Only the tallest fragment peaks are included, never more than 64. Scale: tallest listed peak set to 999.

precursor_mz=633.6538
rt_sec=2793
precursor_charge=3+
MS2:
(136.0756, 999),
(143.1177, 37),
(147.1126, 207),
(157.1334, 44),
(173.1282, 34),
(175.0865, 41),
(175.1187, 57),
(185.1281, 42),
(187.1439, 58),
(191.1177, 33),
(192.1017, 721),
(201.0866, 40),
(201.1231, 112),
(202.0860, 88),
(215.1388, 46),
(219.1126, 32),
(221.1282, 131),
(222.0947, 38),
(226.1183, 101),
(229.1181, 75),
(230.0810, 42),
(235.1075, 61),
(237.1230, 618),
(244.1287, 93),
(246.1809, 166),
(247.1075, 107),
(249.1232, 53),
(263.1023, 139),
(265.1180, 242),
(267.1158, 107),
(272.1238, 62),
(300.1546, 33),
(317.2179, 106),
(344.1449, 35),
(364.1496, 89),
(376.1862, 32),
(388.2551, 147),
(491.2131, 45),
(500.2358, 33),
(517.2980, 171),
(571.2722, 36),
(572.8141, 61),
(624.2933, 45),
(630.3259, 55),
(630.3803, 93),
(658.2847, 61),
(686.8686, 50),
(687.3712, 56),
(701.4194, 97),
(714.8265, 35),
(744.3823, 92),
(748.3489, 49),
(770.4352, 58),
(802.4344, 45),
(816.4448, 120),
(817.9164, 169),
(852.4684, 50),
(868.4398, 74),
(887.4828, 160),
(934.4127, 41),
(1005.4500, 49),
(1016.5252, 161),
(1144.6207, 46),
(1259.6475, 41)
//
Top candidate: YTFDLDKEADAIEAAVK
Confidence: very strong
Formula: C85H131N19O30
Theoretical neutral mass: 1897.9309 Da
Share of listed intensity explained: 73%
Bonds covered: 16 of 16
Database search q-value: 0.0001
Observed mass: 1897.940 Da
Order taken from the database: none
Fragment annotation: 147.11 = y1 +K; 246.18 = y2 +V; 317.22 = y3 +A; 388.26 = y4 +A; 517.30 = y5 +E; 630.38 = y6 +I; 701.42 = y7 +A; 816.44 = y8 +D; 887.48 = y9 +A; 1016.53 = y10 +E; 1144.62 = y11 +K; 572.81 = y11++; 1259.65 = y12 +D; 630.33 = y12++; 686.87 = y13++ +L; 744.38 = y14++ +D; 817.92 = y15++ +F; 868.44 = y16++ +T; 265.12 = b2 +YT; 247.11 = b2-H2O; 237.12 = a2; 157.13 = AI-CO internal; 185.13 = AI internal; 201.09 = EA internal; 201.12 = DL-CO internal; 221.13 = TF-CO internal; 229.12 = DL internal; 235.11 = FD-CO internal; 244.13 = DK internal; 249.12 = TF internal; 263.10 = FD internal; 272.12 = EAA internal; 300.15 = DAI internal; 344.14 = DLD internal; 364.15 = TFD internal; 376.19 = FDL internal; 491.21 = FDLD internal; 136.08 = Y immonium; 687.37 = y13++ M+1

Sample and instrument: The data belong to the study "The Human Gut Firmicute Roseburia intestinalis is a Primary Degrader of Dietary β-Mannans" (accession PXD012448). Species of origin: Roseburia intestinalis L1-82. The protease here was trypsin. Instrument: Q Exactive; fragmentation: HCD.